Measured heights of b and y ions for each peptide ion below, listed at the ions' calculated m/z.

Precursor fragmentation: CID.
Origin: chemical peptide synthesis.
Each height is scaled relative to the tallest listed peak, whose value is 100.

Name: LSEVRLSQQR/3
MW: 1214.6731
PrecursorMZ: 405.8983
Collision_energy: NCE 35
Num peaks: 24
152.092 1 y2++
175.119 1 y1
201.123 9 b2
216.122 1 y3++
259.638 1 y4++
293.171 1 b5++
303.178 1 y2
316.180 1 y5++
330.166 1 b3
349.713 1 b6++
393.229 1 b7++
394.230 8 y6++
429.234 1 b4
431.236 1 y3
443.764 16 y7++
457.259 1 b8++
508.286 100 y8++
518.268 1 y4
521.288 1 b9++
551.802 58 y9++
585.336 1 b5
631.352 1 y5
698.420 1 b6
785.452 1 b7

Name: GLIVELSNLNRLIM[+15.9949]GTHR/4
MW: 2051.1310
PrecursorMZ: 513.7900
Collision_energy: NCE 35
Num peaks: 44
157.421 1 y4+++
171.113 4 b2
175.119 1 y1
206.432 1 y5+++
207.116 1 y3++
244.127 1 y6+++
284.197 7 b3
309.145 1 y5++
312.178 1 y2
333.855 1 y8+++
365.687 1 y6++
371.870 1 y9+++
383.265 5 b4
409.564 1 y10+++
413.226 1 y3
422.229 1 y7++
447.579 4 y11+++
470.247 2 y4
476.589 8 y12+++
500.279 1 y8++
514.284 1 y13+++
557.298 35 y14+++
557.301 35 y9++
590.321 100 y15+++
605.351 1 b11++
613.843 1 y10++
617.282 2 y5
625.392 1 b6
626.680 1 b17+++
661.893 1 b12++
665.710 1 y17+++
670.864 2 y11++
712.424 1 b7
714.380 2 y12++
730.366 1 y6
770.922 1 y13++
826.467 1 b8
835.444 1 y14++
843.451 1 y7
884.978 1 y15++
939.517 1 b17++
939.551 1 b9
941.520 1 y16++
1053.594 1 b10

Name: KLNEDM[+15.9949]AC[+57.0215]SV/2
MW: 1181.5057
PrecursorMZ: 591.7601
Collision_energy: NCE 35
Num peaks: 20
205.118 33 y2
242.186 2 b2
356.229 5 b3
365.149 24 y3
374.171 1 b6++
409.689 7 b7++
436.186 12 y4
485.272 20 b4
489.705 19 b8++
533.221 95 b9++
583.221 35 y5
600.299 7 b5
698.248 15 y6
747.334 23 b6
818.371 48 b7
827.291 6 y7
941.334 8 y8
978.402 100 b8
1054.418 1 y9
1065.434 12 b9

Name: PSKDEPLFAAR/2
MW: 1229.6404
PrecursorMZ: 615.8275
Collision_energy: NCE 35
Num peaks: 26
175.119 2 y1
185.092 2 b2
246.156 2 y2
279.132 1 b5++
289.176 1 y5++
313.187 15 b3
317.193 7 y3
384.200 3 b7++
402.224 1 y7++
428.214 23 b4
464.262 7 y4
493.253 1 b9++
523.785 89 y9++
557.257 42 b5
567.301 51 y10++
577.346 3 y5
654.309 1 b6
674.398 100 y6
767.393 3 b7
803.441 63 y7
914.462 6 b8
918.468 88 y8
985.499 4 b9
1046.563 9 y9
1056.536 5 b10
1133.595 6 y10

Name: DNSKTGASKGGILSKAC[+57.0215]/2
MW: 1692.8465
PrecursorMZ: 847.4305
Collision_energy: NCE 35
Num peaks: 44
230.077 1 b2
250.086 1 y2
317.109 2 b3
378.181 8 y3
381.175 1 b8++
403.215 1 y8++
445.204 6 b4
445.222 6 b9++
465.213 17 y4
467.263 1 y9++
473.733 1 b10++
502.244 1 b11++
546.252 9 b5
546.298 9 y11++
558.786 1 b12++
578.297 12 y5
603.273 2 b6
615.328 2 b13++
625.332 4 y13++
658.844 5 b14++
674.310 7 b7
689.380 11 y14++
722.891 31 b15++
732.896 11 y15++
748.402 6 y7
758.410 94 b16++
761.342 4 b8
789.917 100 y16++
805.424 26 y8
889.437 16 b9
933.519 10 y9
946.459 3 b10
1003.480 3 b11
1020.551 20 y10
1091.588 7 y11
1116.564 17 b12
1148.609 27 y12
1229.648 26 b13
1249.657 30 y13
1316.680 10 b14
1377.752 1 y14
1444.775 3 b15
1464.784 1 y15
1515.812 1 b16